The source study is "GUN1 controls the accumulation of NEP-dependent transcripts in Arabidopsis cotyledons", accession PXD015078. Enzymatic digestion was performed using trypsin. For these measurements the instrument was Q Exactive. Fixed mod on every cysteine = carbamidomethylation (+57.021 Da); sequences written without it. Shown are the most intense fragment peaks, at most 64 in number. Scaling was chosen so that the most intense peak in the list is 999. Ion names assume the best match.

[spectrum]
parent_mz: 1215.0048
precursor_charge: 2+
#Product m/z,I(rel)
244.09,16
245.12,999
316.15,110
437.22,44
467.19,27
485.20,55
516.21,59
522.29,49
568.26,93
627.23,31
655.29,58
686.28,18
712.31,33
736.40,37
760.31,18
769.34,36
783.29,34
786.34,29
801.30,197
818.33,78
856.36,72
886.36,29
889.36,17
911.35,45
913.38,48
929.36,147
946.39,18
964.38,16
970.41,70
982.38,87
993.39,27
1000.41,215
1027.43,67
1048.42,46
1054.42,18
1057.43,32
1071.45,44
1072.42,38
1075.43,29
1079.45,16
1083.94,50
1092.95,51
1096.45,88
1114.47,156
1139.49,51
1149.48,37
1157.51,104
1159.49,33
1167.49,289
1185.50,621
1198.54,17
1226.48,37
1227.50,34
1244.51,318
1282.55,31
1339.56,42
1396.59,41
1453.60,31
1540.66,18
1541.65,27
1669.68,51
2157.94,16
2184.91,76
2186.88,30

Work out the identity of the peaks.
y2 +PE = 245.12; y3 +A = 316.15; y8 = 760.31; y9 +E = 889.36; y14 = 1244.51; b4 = 437.22; b5 +M = 568.26; b6 +S = 655.29; b7 +G = 712.31; b8 +G = 769.34; b9 +S = 856.36; b10 +G = 913.38; b11 +G = 970.41; b12 +G = 1027.43; b13 +S = 1114.47; b14 +A = 1185.50; b15 +P = 1282.55; b16 +G = 1339.56; b17 +G = 1396.59; b18 +G = 1453.60; b19 +S = 1540.66; b20 +E = 1669.68; b24^2 = 993.39; b25^2 +Q = 1057.43; b26 +A = 2184.91; b26^2 = 1092.95; y12-H2O = 1072.42; y14-H2O = 1226.48; b13-H2O = 1096.45; b14-H2O = 1167.49; b25-H2O^2 = 1048.42; b26-H2O^2 = 1083.94; a14 = 1157.51; int. DQ = 244.09; int. PGGGSE = 485.20; b19 isotope = 1541.65

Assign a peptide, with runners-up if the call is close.
  IGEHMSGGSGGGSAPGGGSEGGSDQAPE | confident, 99%